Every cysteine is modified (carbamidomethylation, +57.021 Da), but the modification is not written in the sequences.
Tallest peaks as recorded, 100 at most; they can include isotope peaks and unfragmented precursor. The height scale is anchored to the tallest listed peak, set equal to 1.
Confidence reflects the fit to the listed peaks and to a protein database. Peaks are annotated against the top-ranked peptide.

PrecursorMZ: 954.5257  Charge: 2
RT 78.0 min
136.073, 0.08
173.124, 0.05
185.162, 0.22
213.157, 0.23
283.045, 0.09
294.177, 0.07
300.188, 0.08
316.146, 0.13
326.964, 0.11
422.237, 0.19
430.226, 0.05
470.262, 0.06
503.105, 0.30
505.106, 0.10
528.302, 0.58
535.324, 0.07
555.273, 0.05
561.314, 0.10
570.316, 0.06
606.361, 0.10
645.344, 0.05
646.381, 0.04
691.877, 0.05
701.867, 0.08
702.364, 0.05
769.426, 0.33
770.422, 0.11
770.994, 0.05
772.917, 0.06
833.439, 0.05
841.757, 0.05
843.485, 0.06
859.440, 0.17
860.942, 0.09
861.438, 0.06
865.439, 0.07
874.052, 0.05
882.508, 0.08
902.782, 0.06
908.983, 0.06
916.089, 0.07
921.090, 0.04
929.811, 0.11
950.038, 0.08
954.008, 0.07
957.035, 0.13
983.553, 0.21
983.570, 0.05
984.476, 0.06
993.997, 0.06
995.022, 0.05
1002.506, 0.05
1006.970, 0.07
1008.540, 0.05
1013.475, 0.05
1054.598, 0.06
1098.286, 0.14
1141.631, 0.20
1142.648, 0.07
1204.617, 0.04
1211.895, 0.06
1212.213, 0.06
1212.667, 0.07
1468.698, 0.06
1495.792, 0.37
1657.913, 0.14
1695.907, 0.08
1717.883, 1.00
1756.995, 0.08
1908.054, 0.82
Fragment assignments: 1908.054 is parent, 528.302 is b5, 1495.792 is y15, 769.426 is y7, 213.157 is b2, 185.162 is a2, 983.553 is y9, 1141.631 is y11, 422.237 is y4, 606.361 is y6, 136.073 is immonium Y, 882.508 is y8, 1695.907 is y17, 300.188 is b3, 294.177 is y2, 535.324 is y5, 1212.667 is y12, 1054.598 is y10, 1008.540 is b11-H2O
Best candidate: IVSLDPAASATLYAIGAFK (confident, 99%)
Calculated monoisotopic mass: 1907.0404 Da
Precursor mass error: -1.9 ppm
Observed mass: 1907.037 Da
Order not shown by the fragments: I1-V2, P6-A7, G16-A17, F18-K19

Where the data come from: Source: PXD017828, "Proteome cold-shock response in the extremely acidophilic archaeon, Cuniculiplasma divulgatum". Organism of origin: Cuniculiplasma divulgatum. Cells bead-beaten in ammonium bicarbonate with protease inhibitors; RapiGest denaturation, DTT/iodoacetamide, overnight trypsin digestion; glycophosphorylase B standard spiked; nanoACQUITY UPLC with SYNAPT G2-Si label-free quantification. For digestion, trypsin was used.